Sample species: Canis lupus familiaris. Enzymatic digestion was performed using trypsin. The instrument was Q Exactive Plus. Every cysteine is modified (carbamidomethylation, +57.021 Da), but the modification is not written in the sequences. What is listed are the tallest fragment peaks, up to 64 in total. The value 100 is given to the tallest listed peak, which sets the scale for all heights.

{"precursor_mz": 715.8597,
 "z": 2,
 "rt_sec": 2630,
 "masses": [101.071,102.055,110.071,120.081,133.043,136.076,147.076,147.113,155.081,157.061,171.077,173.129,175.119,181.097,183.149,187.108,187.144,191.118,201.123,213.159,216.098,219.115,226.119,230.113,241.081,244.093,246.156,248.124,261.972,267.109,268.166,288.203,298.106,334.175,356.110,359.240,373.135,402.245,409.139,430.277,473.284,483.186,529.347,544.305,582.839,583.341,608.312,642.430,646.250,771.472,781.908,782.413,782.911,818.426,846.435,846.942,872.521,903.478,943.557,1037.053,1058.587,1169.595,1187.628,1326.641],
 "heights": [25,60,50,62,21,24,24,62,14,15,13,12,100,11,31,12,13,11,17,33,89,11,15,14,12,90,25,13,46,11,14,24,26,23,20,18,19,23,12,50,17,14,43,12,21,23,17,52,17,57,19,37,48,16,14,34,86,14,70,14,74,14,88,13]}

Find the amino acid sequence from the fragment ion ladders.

Neutral mass 1429.705 Da (precursor m/z 715.8597, 2+).

Here is the y series, read from the C-terminus and starting from water plus a proton (19.018):
y1 175.119: +156.101 = R
y2 246.156: +71.037 = A
y3 359.240: +113.084 = L/I
y4 430.277: +71.037 = A
y5 529.347: +99.070 = V
y6 642.430: +113.083 = L/I
y7 771.472: +129.042 = E
y8 872.521: +101.049 = T
y9 943.557: +71.036 = A
y10 1058.587: +115.030 = D
y11 1187.628: +129.041 = E
Last y ion to whole peptide (MH+): 243.08 = possibly D + Q, or E + N, or G + W

b series, N-terminal end first, starting from the mass of a proton (1.007):
b2 244.093: +243.086 = possibly D + Q, or E + N, or G + W
b3 373.135: +129.042 = E

So far the sequence reads [243.086 Da]EDATELVALAR, with masses in place of the unread parts. L stands for leucine or isoleucine, which have the same mass.

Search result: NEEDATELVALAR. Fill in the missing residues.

Gap 243.086 -> NE (243.086)
Peptide mass: 1429.705 Da (calculated).

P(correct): 0.99
Peak assignments: 102.06 (imm(E)) | 175.12 (y1) | 213.16 (int LV) | 216.10 (a2) | 244.09 (b2) | 246.16 (y2) | 356.11 (b3-NH3) | 359.24 (y3) | 373.14 (b3) | 430.28 (y4) | 529.35 (y5) | 642.43 (y6) | 771.47 (y7) | 872.52 (y8) | 943.56 (y9) | 1058.59 (y10) | 1187.63 (y11)